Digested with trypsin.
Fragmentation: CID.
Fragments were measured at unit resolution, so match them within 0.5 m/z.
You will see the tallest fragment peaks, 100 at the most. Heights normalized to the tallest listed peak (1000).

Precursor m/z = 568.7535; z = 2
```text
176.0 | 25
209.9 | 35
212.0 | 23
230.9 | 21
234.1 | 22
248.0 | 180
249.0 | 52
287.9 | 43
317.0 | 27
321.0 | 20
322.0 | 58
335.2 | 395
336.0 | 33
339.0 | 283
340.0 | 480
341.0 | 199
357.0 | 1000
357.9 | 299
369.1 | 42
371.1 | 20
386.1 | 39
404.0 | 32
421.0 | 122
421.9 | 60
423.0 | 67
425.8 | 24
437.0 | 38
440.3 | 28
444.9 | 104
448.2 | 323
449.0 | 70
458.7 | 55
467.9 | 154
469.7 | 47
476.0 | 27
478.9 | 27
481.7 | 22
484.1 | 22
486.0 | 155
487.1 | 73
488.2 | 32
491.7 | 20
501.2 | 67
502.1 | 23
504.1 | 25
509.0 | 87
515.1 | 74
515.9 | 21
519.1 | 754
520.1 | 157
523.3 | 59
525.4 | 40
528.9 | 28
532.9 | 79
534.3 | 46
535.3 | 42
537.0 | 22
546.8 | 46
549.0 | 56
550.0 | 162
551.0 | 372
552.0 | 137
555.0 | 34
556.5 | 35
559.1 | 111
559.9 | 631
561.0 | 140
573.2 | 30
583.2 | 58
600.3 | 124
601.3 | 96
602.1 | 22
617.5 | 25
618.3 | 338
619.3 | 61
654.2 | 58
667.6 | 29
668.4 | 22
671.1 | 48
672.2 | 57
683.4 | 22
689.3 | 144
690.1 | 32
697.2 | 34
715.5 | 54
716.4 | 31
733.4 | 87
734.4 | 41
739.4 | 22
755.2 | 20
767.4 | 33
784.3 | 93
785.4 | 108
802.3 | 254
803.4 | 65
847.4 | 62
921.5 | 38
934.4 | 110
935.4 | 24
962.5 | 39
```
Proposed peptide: SDSNDVAIC(cam)R (confidence 0.99)
Modified residues: carbamidomethylation on C9; Molecular formula: C43H73N15O19S; Monoisotopic mass: 1135.4928 Da; Intensity explained: 38%; Observed mass: 1135.492 Da; Order not fixed by the main ion series: S1-D2, V6-A7, C9-R10
Fragment ions: [(335.2, "y2"), (448.2, "y3"), (618.3, "y5"), (733.4, "y6"), (847.4, "y7"), (934.4, "y8"), (467.9, "y8^2+"), (404.0, "b4"), (689.3, "b7"), (802.3, "b8"), (386.1, "b4-H2O"), (672.2, "b7-NH3"), (784.3, "b8-H2O"), (785.4, "b8-NH3"), (519.1, "b5 or y4"), (600.3, "y5-H2O or b6-H2O"), (559.9, "precursor-H2O^2+"), (619.3, "y5 iso1"), (690.1, "b7 iso1"), (734.4, "y6 iso1"), (803.4, "b8 iso1"), (935.4, "y8 iso1")]